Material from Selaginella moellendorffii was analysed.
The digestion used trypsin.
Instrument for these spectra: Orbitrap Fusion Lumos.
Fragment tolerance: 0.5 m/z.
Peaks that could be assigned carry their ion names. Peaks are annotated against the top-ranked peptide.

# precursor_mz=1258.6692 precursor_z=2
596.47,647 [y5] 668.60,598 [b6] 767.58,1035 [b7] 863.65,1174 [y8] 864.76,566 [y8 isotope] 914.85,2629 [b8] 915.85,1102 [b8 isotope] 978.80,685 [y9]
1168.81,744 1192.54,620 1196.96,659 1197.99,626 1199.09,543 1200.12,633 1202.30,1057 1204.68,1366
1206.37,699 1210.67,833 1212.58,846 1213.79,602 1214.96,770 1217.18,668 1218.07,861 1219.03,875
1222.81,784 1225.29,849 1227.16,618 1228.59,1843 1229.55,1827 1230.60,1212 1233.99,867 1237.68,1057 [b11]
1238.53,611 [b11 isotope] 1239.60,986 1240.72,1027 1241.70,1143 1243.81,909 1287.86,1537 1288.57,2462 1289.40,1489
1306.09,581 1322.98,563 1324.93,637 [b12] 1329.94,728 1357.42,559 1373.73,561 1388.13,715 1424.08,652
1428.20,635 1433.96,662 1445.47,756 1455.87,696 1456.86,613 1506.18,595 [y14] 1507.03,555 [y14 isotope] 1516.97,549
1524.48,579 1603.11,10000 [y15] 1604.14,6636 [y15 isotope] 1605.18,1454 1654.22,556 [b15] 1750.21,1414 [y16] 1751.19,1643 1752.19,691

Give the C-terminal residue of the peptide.
Residue: lysine (K).

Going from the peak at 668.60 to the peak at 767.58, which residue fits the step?
With a residue mass of 99.07, valine (V) matches the gap of 98.98.

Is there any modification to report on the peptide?
No.

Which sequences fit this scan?
AIQLLEVFPPESTLDPAVYGTQK
Estimated confidence: 0.99

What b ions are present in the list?
b6, b7, b8, b11, b12 and b15.